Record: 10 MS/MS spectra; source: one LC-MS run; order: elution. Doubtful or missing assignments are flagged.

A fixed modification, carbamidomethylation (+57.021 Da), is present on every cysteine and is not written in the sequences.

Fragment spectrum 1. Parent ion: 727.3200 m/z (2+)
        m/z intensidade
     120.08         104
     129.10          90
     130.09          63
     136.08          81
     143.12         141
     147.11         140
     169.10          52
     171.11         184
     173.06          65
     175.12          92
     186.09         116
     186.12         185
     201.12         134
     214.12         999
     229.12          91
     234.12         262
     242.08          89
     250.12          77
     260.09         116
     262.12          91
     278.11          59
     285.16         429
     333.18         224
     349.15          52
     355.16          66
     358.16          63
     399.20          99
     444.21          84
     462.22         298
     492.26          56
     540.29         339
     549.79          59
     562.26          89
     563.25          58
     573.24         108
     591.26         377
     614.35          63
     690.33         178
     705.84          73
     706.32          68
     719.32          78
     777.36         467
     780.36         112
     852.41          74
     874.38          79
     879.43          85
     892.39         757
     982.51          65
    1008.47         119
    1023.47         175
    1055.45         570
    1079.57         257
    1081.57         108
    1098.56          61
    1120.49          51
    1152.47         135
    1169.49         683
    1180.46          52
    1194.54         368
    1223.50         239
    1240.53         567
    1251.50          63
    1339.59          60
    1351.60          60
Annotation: 147.11 = y1 +K; 333.18 = y3 +GE; 462.22 = y4 +E; 591.26 = y5 +E; 690.33 = y6 +V; 777.36 = y7 +S; 892.39 = y8 +D; 1055.45 = y9 +Y; 1169.49 = y10 +N; 1240.53 = y11 +A; 1339.59 = y12 +V; 214.12 = b2 +(+43.01)-AV; 285.16 = b3 +A; 399.20 = b4 +N; 562.26 = b5 +Y; 129.10 = y1-18; 130.09 = y1-17; 444.21 = y4-18; 874.38 = y8-18; 1152.47 = y10-17; 1223.50 = y11-17; 186.12 = a2; 143.12 = VA-28 internal; 171.11 = VA internal; 186.09 = AN internal; 201.12 = VE-28 internal; 229.12 = VE internal; 250.12 = NY-28 internal; 278.11 = NY internal; 349.15 = ANY internal; 358.16 = VEE internal; 136.08 = Y immonium
Call: (+43.01)-AVANYDSVEEGEK [good, 90%]
PTMs: carbamylation on the N-terminus
Order not shown by the fragments: G11-E12

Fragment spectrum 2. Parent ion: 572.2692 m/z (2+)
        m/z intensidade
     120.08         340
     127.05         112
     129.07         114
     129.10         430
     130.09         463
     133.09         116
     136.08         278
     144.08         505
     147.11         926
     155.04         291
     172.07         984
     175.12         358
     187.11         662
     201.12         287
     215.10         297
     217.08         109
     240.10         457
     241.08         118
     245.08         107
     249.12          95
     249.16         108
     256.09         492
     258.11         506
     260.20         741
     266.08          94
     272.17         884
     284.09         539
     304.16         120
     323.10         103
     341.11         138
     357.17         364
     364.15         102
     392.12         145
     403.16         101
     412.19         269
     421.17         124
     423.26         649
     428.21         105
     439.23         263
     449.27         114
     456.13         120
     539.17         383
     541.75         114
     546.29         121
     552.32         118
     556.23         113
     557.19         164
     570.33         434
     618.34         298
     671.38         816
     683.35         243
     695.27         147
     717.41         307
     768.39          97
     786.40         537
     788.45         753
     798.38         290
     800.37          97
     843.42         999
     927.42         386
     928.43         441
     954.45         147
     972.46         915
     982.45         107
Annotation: 147.11 = y1 +K; 260.20 = y2 +I; 423.26 = y3 +Y; 570.33 = y4 +F; 671.38 = y5 +T; 786.40 = y6 +D; 843.42 = y7 +G; 972.46 = y8 +E; 172.07 = b1 +(+43.01)-Q; 129.10 = y1-18; 130.09 = y1-17; 552.32 = y4-18; 768.39 = y6-18; 954.45 = y8-18; 284.09 = b2-17; 341.11 = b3-17; 456.13 = b4-17; 557.19 = b5-17; 144.08 = a1; 217.08 = DT internal; 249.12 = TF internal; 364.15 = DTF internal; 412.19 = TFY internal; 421.17 = GDTF internal; 120.08 = F immonium; 136.08 = Y immonium
Call: (+43.01)-QEGDTFYIK [firm, 99%]
PTMs: carbamylation on the N-terminus
Order not shown by the fragments: none

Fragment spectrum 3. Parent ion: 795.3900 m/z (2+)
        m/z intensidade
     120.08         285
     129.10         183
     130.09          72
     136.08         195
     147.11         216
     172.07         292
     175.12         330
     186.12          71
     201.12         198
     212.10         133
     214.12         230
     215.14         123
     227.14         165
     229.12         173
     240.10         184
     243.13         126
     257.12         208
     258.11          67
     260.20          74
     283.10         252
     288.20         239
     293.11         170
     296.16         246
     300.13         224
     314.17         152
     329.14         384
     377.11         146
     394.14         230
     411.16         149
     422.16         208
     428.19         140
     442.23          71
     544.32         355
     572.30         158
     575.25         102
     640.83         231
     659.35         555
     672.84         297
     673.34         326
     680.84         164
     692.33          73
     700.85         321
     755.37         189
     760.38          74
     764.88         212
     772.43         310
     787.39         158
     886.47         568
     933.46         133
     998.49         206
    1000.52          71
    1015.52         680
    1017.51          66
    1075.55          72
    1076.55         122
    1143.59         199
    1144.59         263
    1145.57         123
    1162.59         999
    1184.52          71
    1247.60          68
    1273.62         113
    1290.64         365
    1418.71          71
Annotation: 175.12 = y1 +R; 288.20 = y2 +L; 544.32 = y4 +QQ; 659.35 = y5 +D; 772.43 = y6 +L; 886.47 = y7 +N; 1015.52 = y8 +E; 1162.59 = y9 +F; 1290.64 = y10 +Q; 1418.71 = y11 +Q; 172.07 = b1 +(+43.01)-Q; 300.13 = b2 +Q; 428.19 = b3 +Q; 998.49 = y8-17; 1273.62 = y10-17; 700.85 = y11-18^2+; 283.10 = b2-17; 411.16 = b3-17; 201.12 = LD-28 internal; 229.12 = LD internal; 257.12 = QQ internal; 120.08 = F immonium
Call: (+43.01)-QQQFENLDQQLR [firm, 99%]
PTMs: carbamylation on the N-terminus
Order not shown by the fragments: none

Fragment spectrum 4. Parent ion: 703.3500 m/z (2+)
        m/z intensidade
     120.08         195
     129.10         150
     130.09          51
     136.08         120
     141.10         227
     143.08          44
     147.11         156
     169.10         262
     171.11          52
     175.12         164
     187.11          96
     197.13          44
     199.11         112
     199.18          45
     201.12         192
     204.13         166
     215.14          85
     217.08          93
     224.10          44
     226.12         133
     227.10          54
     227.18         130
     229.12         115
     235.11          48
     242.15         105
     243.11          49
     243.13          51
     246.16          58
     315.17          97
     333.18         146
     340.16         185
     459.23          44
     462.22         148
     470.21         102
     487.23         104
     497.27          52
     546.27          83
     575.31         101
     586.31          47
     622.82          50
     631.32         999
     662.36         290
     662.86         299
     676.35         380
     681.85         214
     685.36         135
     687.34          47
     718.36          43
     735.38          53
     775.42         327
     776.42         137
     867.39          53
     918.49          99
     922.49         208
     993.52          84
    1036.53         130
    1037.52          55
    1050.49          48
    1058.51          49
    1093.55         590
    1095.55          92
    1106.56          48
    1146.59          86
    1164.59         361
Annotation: 147.11 = y1 +K; 204.13 = y2 +G; 333.18 = y3 +E; 462.22 = y4 +E; 575.31 = y5 +L; 676.35 = y6 +T; 775.42 = y7 +V; 922.49 = y8 +F; 1036.53 = y9 +N; 1093.55 = y10 +G; 1164.59 = y11 +A; 631.32 = y12^2+ +P; 129.10 = y1-18; 130.09 = y1-17; 187.11 = y2-17; 315.17 = y3-18; 622.82 = y12-17^2+; 224.10 = b2-18; 141.10 = PA-28 internal; 169.10 = PA internal; 197.13 = TL-18 internal; 201.12 = VT internal; 215.14 = TL internal; 226.12 = PAG internal; 243.11 = AGN internal; 243.13 = LE internal; 340.16 = PAGN internal; 487.23 = PAGNF internal; 120.08 = F immonium
Call: (+43.01)-TPAGNFVTLEEGK [firm, 99%]
PTMs: carbamylation on the N-terminus
Order not shown by the fragments: none

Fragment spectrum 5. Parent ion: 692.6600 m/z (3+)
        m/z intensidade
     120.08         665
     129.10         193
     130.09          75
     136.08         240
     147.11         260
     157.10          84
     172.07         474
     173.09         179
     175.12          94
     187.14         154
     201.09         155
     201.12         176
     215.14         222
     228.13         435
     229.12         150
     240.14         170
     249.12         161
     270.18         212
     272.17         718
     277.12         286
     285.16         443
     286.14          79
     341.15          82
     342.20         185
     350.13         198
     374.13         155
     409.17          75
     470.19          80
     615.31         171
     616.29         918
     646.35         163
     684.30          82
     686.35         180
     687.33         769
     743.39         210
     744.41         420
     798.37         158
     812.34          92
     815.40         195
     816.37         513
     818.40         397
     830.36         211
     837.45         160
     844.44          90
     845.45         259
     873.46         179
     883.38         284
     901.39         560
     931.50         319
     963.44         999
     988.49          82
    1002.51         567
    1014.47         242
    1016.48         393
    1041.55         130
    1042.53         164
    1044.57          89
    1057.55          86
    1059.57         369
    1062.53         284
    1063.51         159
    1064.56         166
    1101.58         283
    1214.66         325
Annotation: 147.11 = y1 +K; 616.29 = y5; 687.33 = y6 +A; 816.37 = y7 +E; 963.44 = y8 +F; 201.09 = b2 +AE; 830.36 = b8; 901.39 = b9 +A; 1014.47 = b10 +L; 129.10 = y1-18; 130.09 = y1-17; 798.37 = y7-18; 615.31 = y11-17^2+; 812.34 = b8-18; 883.38 = b9-18; 173.09 = a2; 341.15 = PN(+0.98)Q internal; 470.19 = PN(+0.98)QE internal; 120.08 = F immonium
Call: AEDNADTLALVFEAPN(+0.98)QEK [tentative, 55%] / AEDNADTLALVFEAPNQ(+0.98)EK [tentative, 45%]
The site of the modification is ambiguous.

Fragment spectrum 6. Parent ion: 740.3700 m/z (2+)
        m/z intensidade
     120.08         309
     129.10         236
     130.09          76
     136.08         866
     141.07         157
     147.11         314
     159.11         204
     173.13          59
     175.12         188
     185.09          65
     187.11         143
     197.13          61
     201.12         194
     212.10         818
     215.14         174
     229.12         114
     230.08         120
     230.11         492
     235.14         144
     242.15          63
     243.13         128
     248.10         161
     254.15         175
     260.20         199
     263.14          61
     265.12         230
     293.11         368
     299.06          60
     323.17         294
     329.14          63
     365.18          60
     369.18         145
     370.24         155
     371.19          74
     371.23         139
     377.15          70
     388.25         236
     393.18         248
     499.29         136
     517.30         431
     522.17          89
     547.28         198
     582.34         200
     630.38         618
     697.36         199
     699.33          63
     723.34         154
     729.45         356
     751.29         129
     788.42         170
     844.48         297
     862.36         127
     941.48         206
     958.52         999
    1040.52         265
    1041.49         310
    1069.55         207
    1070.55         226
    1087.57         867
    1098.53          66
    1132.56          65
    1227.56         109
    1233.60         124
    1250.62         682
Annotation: 147.11 = y1 +K; 260.20 = y2 +L; 388.25 = y3 +Q; 517.30 = y4 +E; 630.38 = y5 +L; 729.45 = y6 +V; 844.48 = y7 +D; 958.52 = y8 +N; 1087.57 = y9 +E; 1250.62 = y10 +Y; 230.11 = b2 +(+43.01)-SV; 393.18 = b3 +Y; 751.29 = b6 +END; 129.10 = y1-18; 130.09 = y1-17; 370.24 = y3-18; 371.23 = y3-17; 499.29 = y4-18; 941.48 = y8-17; 1069.55 = y9-18; 1070.55 = y9-17; 1233.60 = y10-17; 212.10 = b2-18; 365.18 = a3; 215.14 = LE-28 internal; 230.08 = ND internal; 235.14 = VY-28 internal; 242.15 = QL internal; 243.13 = LE internal; 263.14 = VY internal; 265.12 = YE-28 internal; 293.11 = YE internal; 329.14 = NDV internal; 136.08 = Y immonium
Call: (+43.01)-SVYENDVLEQLK [firm, 99%]
PTMs: carbamylation on the N-terminus
Order not shown by the fragments: S1-V2

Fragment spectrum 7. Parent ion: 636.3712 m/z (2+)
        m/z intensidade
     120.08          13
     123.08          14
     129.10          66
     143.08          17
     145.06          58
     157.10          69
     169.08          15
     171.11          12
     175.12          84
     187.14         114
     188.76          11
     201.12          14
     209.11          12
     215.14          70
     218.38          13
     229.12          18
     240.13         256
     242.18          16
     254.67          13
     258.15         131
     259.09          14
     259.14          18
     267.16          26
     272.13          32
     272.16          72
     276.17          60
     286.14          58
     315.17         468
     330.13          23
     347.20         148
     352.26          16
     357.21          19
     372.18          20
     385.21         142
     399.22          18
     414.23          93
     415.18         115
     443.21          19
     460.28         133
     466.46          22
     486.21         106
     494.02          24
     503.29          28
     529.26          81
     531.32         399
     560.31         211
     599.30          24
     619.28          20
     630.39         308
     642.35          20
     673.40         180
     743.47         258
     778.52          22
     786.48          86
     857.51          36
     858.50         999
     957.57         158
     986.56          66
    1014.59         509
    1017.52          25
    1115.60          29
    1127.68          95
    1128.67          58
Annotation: 175.12 = y1 +R; 276.17 = y2 +T; 347.20 = y3 +A; 460.28 = y4 +L; 531.32 = y5 +A; 630.39 = y6 +V; 743.47 = y7 +L; 858.50 = y8 +D; 957.57 = y9 +V; 1014.59 = y10 +G; 1127.68 = y11 +L; 145.06 = b1 +(+43.01)-T; 258.15 = b2 +L; 315.17 = b3 +G; 414.23 = b4 +V; 529.26 = b5 +D; 642.35 = b6 +L; 259.14 = y2-17; 240.13 = b2-18; 129.10 = GV-28 internal; 157.10 = GV internal; 171.11 = LG internal; 201.12 = DL-28 internal; 229.12 = DL internal; 385.21 = LGVD internal; 399.22 = DLVA internal
Call: (+43.01)-TLGVDLVALATR [firm, 99%]
PTMs: carbamylation on the N-terminus
Order not shown by the fragments: none

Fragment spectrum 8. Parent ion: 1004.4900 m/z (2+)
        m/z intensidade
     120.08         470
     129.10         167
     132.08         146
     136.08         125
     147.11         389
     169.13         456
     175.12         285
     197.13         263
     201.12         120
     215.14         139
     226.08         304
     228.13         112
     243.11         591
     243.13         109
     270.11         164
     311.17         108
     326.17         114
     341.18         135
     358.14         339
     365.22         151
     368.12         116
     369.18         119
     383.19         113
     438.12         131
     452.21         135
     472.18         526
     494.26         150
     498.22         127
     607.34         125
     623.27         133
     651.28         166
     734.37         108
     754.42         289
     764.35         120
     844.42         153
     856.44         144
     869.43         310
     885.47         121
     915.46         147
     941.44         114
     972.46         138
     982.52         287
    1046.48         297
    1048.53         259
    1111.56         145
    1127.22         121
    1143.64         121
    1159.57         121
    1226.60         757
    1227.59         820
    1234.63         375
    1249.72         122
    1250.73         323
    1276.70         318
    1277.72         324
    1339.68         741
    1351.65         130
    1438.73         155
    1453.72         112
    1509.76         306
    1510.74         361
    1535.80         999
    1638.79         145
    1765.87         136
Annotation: 147.11 = y1 +K; 365.22 = y3 +AF; 494.26 = y4 +E; 607.34 = y5 +L; 754.42 = y6 +F; 869.43 = y7 +D; 982.52 = y8 +I; 1111.56 = y9 +E; 1226.60 = y10 +D; 1339.68 = y11 +I; 1438.73 = y12 +V; 1535.80 = y13 +P; 243.11 = b2 +NQ; 358.14 = b3 +D; 472.18 = b4 +N; 129.10 = y1-18; 226.08 = b2-17; 651.28 = b6-17; 764.35 = b7-17; 169.13 = PV-28 internal; 197.13 = PV internal; 215.14 = EI-28 internal; 243.13 = EI internal; 311.17 = NPV internal; 120.08 = F immonium
Call: NQDNPVIDEIDFLEAFK as its M+1 isotope [good, 90%]
PTMs: none
Order not shown by the fragments: N1-Q2, A15-F16

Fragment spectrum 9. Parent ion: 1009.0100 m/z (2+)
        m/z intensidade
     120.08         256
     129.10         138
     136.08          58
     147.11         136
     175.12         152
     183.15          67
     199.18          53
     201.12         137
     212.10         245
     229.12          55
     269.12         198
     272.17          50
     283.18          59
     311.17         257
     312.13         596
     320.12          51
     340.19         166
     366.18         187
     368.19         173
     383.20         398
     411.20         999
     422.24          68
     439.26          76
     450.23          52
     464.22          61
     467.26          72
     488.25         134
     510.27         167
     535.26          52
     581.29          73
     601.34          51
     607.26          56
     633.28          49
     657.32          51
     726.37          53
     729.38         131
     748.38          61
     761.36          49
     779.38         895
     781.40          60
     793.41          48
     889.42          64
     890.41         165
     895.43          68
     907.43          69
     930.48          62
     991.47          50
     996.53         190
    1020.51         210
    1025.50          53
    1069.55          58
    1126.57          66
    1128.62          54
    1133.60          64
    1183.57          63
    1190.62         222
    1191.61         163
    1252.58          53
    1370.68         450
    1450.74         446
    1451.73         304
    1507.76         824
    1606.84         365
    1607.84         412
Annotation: 147.11 = y1 +K; 464.22 = y4 +DAM; 535.26 = y5 +A; 779.38 = y7 +PF; 907.43 = y8 +Q; 1020.51 = y9 +L; 1133.60 = y10 +L; 1190.62 = y11 +G; 1450.74 = y13 +PY; 1507.76 = y14 +G; 1606.84 = y15 +V; 312.13 = b3 +(+43.01)-GPN; 411.20 = b4 +V; 510.27 = b5 +V; 129.10 = y1-18; 761.36 = y7-18; 889.42 = y8-18; 890.41 = y8-17; 383.20 = a4; 212.10 = PN internal; 311.17 = PNV internal; 467.26 = PNVVG internal; 120.08 = F immonium; 136.08 = Y immonium; 1607.84 = y15 iso1
Call: (+43.01)-GPNVVGPYGLLQPFADAMK [firm, 99%]
PTMs: carbamylation on the N-terminus
Order not shown by the fragments: G1-N3, P7-Y8, P13-F14, D16-M18

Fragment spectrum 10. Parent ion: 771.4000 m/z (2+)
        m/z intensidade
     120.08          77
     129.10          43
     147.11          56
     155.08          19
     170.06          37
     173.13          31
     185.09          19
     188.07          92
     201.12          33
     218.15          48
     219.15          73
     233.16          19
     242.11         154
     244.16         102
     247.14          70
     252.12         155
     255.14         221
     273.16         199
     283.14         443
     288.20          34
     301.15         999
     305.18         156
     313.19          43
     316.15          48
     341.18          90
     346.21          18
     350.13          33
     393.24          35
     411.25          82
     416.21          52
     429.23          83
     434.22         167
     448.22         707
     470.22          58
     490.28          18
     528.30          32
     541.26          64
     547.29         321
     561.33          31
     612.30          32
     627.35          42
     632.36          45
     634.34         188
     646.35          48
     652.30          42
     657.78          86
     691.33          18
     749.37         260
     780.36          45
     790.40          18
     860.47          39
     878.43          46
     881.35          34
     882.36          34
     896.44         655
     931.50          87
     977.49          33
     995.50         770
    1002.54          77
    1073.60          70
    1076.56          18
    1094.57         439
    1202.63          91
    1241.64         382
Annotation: 147.11 = y1 +K; 218.15 = y2 +A; 305.18 = y3 +S; 434.22 = y4 +E; 634.34 = y6 +SI; 749.37 = y7 +D; 896.44 = y8 +F; 1094.57 = y10 +VV; 1241.64 = y11 +F; 188.07 = b2 +(+43.01)-GS; 301.15 = b3 +I; 448.22 = b4 +F; 547.29 = b5 +V; 646.35 = b6 +V; 129.10 = y1-18; 201.12 = y2-17; 416.21 = y4-18; 878.43 = y8-18; 1076.56 = y10-18; 170.06 = b2-18; 283.14 = b3-18; 273.16 = a3; 219.15 = FV-28 internal; 247.14 = FV internal; 316.15 = DSI internal; 346.21 = FVV internal; 350.13 = FDS internal; 120.08 = F immonium
Call: (+43.01)-GSIFVVFDSIESAK [firm, 99%]
PTMs: carbamylation on the N-terminus
Order not shown by the fragments: G1-S2, S9-I10

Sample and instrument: The sample derives from Homo sapiens. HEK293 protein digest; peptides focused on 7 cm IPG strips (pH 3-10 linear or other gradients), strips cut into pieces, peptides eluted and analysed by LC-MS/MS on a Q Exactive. The digestion used trypsin. MS2 fragmentation method: HCD.